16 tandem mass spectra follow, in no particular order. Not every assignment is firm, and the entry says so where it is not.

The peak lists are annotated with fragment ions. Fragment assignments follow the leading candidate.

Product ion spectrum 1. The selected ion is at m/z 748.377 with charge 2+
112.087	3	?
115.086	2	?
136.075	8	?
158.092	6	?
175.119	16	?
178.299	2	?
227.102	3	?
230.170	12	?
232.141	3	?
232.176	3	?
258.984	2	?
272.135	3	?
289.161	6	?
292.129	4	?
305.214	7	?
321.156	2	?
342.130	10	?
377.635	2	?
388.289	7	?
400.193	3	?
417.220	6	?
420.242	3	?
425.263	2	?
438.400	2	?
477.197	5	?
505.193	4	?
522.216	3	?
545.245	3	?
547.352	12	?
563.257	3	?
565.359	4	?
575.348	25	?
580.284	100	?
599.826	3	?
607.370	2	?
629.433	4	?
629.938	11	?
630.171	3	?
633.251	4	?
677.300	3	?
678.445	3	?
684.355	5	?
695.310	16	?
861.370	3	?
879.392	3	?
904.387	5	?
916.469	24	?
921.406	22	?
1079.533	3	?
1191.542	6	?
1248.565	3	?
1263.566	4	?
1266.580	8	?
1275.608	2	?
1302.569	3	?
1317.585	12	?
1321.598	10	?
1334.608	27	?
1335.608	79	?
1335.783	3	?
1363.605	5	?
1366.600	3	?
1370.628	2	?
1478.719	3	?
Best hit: unknown
Neutral mass: 1494.739 Da

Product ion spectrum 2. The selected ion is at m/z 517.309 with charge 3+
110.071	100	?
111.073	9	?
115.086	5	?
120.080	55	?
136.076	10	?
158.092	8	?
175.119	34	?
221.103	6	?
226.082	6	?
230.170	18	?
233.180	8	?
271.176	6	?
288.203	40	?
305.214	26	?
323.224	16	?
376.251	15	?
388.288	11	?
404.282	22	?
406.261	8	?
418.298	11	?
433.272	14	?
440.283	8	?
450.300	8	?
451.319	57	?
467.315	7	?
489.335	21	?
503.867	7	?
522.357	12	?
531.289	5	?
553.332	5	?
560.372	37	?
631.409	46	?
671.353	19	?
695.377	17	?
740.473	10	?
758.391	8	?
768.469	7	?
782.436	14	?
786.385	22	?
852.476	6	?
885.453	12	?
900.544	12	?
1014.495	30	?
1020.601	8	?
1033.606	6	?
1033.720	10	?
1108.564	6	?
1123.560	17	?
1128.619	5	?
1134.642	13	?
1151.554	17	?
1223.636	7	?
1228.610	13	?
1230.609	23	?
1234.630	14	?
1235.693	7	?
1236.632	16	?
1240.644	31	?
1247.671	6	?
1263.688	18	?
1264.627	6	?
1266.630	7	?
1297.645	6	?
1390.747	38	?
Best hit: no confident match
Neutral mass: 1548.905 Da

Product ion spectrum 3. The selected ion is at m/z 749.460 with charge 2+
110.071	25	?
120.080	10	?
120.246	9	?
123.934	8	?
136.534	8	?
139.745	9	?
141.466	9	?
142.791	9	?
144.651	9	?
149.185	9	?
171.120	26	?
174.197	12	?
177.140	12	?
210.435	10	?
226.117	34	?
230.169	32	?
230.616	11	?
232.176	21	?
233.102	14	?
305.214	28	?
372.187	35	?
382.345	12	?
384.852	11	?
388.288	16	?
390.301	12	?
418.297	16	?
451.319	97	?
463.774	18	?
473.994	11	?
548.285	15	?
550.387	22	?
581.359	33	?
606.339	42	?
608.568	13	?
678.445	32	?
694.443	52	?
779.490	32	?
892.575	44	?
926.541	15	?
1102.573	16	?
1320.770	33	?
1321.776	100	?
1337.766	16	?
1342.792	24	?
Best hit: no reliable match
Neutral mass: 1496.905 Da

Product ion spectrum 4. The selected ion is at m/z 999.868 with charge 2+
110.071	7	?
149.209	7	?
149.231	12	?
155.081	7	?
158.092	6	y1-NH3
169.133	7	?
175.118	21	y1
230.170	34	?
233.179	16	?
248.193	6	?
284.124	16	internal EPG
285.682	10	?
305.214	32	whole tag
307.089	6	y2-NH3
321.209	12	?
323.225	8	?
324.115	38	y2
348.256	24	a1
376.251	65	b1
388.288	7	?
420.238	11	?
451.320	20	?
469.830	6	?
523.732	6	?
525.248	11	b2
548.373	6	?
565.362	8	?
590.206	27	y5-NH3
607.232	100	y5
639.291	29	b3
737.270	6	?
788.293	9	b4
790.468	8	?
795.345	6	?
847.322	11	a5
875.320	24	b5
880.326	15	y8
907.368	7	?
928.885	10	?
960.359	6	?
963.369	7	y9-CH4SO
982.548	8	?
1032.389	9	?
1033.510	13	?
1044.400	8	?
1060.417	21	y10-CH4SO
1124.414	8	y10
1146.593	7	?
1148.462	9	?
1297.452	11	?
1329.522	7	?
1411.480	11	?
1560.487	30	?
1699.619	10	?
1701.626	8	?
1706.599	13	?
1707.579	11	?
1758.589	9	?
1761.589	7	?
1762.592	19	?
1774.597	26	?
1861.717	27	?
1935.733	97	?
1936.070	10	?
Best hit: [+304.2071]-AC[+45.9877]NC[+45.9877]SPM[+15.9949]GSEPGEC[+45.9877]R
How sure: strong, 90%
Neutral mass: 1997.721 Da

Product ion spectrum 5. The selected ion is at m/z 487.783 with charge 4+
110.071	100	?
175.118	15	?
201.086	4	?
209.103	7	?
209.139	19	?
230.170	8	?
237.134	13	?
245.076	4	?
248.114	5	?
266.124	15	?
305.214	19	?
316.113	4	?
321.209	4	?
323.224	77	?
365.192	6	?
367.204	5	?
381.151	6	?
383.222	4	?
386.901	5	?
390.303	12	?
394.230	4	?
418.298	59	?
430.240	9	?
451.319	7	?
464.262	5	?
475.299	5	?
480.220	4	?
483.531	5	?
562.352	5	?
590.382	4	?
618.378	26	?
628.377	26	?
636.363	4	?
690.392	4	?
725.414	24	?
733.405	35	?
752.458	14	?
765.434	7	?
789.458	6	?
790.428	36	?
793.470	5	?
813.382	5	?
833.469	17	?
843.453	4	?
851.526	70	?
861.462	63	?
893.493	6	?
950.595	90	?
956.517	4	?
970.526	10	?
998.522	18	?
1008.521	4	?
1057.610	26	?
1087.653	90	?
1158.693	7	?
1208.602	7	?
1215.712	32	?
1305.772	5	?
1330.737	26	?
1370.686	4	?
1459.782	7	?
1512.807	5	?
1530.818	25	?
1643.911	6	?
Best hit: not identified
Neutral mass: 1947.103 Da

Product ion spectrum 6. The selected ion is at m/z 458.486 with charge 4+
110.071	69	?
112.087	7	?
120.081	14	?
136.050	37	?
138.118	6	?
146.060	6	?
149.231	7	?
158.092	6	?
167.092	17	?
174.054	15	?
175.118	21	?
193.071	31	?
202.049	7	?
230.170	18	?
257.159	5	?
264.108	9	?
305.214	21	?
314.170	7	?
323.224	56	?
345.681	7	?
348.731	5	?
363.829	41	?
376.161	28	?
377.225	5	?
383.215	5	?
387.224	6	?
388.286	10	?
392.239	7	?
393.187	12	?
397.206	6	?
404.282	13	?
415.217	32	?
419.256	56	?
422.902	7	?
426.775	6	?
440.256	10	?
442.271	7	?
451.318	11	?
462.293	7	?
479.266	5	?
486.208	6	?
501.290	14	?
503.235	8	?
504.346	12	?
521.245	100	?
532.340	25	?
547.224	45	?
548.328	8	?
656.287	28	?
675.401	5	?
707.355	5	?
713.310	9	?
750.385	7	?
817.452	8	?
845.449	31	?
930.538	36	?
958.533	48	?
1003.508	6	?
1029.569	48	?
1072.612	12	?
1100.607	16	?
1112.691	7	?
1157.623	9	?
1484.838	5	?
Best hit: no reliable match
Neutral mass: 1829.915 Da

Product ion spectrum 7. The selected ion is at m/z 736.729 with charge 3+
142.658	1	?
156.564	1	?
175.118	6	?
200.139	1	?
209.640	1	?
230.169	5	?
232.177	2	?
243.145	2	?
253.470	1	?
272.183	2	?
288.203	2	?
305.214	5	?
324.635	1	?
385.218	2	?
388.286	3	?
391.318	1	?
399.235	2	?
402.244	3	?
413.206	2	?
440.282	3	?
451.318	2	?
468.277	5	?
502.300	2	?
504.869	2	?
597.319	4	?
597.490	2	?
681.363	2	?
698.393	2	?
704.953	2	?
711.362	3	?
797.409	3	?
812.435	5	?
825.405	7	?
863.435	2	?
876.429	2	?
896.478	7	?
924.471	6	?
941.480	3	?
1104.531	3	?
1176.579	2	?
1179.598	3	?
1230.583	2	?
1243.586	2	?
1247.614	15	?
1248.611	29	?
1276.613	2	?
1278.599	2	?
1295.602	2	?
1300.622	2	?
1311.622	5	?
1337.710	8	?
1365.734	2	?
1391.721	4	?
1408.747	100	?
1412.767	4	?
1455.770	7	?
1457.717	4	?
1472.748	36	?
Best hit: no confident match
Neutral mass: 2207.165 Da

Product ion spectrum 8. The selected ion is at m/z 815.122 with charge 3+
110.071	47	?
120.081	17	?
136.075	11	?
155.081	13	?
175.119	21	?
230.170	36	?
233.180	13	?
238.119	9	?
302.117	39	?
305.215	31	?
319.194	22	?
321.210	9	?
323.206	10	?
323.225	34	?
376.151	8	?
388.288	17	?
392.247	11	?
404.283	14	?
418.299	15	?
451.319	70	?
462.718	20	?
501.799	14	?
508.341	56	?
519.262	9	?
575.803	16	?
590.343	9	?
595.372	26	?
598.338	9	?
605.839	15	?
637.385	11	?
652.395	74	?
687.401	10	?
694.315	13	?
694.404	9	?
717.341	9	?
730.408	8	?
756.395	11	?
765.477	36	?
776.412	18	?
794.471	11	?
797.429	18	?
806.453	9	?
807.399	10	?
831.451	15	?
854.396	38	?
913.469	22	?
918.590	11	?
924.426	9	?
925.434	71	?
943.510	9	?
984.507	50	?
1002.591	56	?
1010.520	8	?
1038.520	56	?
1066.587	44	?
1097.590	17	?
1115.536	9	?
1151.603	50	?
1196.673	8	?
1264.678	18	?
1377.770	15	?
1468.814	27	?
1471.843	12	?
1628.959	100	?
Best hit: none found
Neutral mass: 2442.344 Da

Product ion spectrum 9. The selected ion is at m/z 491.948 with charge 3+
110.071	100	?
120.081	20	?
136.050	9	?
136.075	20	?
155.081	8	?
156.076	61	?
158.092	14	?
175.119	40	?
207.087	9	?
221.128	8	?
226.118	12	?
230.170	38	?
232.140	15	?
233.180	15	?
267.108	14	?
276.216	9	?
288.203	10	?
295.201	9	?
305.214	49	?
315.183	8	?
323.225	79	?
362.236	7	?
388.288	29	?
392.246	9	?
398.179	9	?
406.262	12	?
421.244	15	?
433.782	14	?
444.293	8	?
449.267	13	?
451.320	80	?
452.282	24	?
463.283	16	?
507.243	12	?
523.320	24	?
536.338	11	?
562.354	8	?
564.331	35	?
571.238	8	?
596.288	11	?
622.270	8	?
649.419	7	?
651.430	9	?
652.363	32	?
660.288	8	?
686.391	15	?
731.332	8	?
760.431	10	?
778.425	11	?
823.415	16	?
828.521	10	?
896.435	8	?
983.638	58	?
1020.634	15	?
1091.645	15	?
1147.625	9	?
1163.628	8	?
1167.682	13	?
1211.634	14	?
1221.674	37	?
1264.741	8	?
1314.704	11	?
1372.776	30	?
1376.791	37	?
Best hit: none found
Neutral mass: 1472.822 Da

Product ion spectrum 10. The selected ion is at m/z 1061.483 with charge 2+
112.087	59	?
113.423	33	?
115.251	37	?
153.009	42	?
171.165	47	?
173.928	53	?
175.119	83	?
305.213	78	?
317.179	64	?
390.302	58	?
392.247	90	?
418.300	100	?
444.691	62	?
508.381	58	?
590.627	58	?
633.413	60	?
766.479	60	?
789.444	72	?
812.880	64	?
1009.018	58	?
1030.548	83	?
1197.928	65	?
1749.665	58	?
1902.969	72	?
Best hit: no peptide assigned
Neutral mass: 2120.951 Da

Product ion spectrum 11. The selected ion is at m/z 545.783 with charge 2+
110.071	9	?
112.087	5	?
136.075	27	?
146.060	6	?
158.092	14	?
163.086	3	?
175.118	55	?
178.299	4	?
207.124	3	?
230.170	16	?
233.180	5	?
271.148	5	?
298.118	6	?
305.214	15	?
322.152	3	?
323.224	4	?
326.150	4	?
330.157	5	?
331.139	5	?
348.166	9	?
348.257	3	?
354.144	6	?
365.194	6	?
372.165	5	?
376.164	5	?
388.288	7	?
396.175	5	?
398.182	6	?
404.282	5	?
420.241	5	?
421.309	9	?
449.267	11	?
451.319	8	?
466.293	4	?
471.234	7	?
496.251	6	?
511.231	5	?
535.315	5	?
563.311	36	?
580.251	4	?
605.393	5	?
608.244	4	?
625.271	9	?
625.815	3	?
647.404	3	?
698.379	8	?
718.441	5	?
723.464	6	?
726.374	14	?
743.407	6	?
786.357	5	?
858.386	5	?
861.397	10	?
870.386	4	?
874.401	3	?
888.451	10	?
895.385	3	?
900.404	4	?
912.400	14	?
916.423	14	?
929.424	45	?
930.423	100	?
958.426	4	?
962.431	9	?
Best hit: not identified
Neutral mass: 1089.551 Da

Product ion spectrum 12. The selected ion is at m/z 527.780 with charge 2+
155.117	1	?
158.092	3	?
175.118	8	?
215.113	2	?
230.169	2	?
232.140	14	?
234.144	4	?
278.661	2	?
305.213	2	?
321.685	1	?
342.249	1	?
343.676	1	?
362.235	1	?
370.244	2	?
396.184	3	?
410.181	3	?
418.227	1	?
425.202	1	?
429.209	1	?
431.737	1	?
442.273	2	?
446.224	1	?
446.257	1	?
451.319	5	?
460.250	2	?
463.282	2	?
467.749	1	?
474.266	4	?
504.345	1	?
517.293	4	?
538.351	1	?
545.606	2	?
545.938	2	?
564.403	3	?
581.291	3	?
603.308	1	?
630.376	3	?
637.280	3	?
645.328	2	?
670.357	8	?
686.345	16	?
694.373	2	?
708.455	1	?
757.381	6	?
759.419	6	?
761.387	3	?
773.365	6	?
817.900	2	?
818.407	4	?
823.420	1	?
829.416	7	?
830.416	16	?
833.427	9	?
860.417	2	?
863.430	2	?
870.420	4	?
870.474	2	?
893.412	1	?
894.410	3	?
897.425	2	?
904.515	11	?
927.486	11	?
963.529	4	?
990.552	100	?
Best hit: not identified
Neutral mass: 1053.545 Da

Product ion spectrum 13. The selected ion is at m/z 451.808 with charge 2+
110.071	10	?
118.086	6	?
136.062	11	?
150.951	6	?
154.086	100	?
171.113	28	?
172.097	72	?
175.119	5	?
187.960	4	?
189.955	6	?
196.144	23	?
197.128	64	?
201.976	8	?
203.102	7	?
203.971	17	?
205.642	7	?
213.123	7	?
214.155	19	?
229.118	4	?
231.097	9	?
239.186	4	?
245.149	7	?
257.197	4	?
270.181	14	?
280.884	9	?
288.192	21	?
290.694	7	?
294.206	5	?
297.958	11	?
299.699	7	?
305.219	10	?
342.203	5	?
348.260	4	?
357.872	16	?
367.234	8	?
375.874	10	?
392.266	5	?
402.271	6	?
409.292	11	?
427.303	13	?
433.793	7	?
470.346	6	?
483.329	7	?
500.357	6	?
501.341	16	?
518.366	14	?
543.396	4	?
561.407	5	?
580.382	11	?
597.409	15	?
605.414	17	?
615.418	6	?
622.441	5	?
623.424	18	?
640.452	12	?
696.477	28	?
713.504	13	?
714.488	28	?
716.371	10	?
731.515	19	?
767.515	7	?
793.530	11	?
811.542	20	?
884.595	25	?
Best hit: not identified
Neutral mass: 901.601 Da

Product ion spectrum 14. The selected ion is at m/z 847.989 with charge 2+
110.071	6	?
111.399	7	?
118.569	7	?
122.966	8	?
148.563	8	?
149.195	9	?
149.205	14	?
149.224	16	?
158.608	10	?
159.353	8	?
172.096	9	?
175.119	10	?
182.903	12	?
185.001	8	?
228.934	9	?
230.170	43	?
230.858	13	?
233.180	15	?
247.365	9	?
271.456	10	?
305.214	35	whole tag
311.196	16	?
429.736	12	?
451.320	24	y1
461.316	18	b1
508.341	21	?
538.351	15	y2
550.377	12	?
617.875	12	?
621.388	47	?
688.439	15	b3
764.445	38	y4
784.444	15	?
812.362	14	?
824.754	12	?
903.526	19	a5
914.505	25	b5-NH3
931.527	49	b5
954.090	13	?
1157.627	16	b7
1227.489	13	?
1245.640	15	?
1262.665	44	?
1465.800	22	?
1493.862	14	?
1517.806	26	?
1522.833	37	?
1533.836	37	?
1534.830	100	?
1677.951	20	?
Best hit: [+304.2071]-RNLNEPESK[+304.2071]
How sure: moderate, 70%
Neutral mass: 1693.963 Da

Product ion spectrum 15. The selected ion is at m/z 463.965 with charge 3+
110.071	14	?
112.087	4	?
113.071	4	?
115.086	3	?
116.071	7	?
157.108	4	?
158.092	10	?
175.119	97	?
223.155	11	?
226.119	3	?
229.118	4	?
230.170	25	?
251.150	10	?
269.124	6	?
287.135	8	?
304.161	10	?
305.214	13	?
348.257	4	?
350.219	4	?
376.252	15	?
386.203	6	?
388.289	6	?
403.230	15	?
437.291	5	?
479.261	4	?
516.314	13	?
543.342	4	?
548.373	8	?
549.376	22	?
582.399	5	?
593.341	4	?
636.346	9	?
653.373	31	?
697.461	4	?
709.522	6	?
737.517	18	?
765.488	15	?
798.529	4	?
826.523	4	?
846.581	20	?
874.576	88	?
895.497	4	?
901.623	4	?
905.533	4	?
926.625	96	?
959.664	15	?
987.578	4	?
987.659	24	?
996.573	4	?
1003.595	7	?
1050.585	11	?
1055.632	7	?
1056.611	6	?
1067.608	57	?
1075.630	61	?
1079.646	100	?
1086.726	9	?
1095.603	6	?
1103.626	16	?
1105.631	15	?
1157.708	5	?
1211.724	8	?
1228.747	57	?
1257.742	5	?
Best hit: unknown
Neutral mass: 1388.873 Da

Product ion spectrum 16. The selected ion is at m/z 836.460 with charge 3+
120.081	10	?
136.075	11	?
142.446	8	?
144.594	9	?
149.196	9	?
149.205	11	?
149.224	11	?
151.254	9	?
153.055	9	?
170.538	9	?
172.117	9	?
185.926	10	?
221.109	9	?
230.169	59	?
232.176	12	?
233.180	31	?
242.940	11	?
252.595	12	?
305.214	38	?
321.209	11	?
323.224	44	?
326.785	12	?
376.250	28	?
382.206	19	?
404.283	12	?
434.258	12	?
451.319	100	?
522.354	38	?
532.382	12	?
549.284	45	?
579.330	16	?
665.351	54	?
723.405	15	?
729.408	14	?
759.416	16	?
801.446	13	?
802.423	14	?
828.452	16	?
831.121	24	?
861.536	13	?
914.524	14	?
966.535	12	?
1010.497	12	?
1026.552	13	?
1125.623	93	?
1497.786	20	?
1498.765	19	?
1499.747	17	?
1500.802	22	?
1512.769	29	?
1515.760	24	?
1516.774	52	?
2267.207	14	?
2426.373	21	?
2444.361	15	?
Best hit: no peptide assigned
Neutral mass: 2506.358 Da

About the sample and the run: Sample origin: Mus musculus. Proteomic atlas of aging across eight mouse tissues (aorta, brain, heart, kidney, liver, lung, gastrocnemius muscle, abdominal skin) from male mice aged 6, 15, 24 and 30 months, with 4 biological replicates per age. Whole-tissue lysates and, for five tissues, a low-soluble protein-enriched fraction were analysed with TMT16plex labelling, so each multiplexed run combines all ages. The digesting enzyme was trypsin. Tandem mass spectra were obtained on Orbitrap Fusion Lumos.